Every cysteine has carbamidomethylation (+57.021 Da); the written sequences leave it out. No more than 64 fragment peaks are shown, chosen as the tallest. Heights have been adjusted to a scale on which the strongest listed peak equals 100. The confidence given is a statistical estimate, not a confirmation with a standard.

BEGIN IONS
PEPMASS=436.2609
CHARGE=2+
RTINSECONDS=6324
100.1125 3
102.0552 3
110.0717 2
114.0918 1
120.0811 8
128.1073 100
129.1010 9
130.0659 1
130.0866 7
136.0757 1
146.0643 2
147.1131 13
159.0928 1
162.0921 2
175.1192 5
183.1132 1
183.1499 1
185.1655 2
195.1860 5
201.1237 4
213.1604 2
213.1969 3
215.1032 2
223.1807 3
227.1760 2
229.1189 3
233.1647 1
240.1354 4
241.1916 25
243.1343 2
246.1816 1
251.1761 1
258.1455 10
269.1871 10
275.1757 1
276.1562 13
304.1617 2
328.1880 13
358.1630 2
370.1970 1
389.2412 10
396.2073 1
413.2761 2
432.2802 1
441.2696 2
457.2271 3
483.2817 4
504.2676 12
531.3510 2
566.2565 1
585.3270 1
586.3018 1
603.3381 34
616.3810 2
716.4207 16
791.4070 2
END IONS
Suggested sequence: (+42.01)-ILVDIEK
Conf.: fairly confident
Modifications: acetylation on the N-terminus
Formula: C40H70N8O13
Share of listed intensity explained: 82%
Bonds covered: 6 of 6
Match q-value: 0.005
Order not shown by the fragments: none
Assignments:
m/z 128.1073: a1
m/z 603.3381: y5
m/z 241.1916: a2
m/z 716.4207: y6
m/z 147.1131: y1
m/z 276.1562: y2
m/z 328.1880: LVD internal
m/z 504.2676: y4
m/z 389.2412: y3
m/z 269.1871: b2
m/z 258.1455: y2-18
m/z 129.1010: y1-18
m/z 130.0866: y1-17
m/z 483.2817: b4
m/z 201.1237: DI-28 internal
m/z 102.0552: imm(E)
m/z 229.1189: DI internal
m/z 457.2271: VDIE internal
m/z 215.1032: VD internal
m/z 185.1655: LV-28 internal
m/z 243.1343: IE internal
m/z 358.1630: DIE internal
m/z 441.2696: LVDI internal
m/z 213.1604: LV internal
m/z 251.1761: b2-18
m/z 585.3270: y5-18

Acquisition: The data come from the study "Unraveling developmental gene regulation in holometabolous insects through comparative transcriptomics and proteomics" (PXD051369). The sample was obtained from Bombyx mori. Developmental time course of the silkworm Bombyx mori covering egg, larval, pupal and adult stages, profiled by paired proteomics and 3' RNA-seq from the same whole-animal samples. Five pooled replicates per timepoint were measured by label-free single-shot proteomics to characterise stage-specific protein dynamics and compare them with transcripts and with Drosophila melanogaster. The sample: material: whole animal; time: pupa, day 3 post-pupation; stage: pupa. Peptides were generated by digestion with trypsin. Spectra were recorded on Orbitrap Exploris 480 using HCD fragmentation.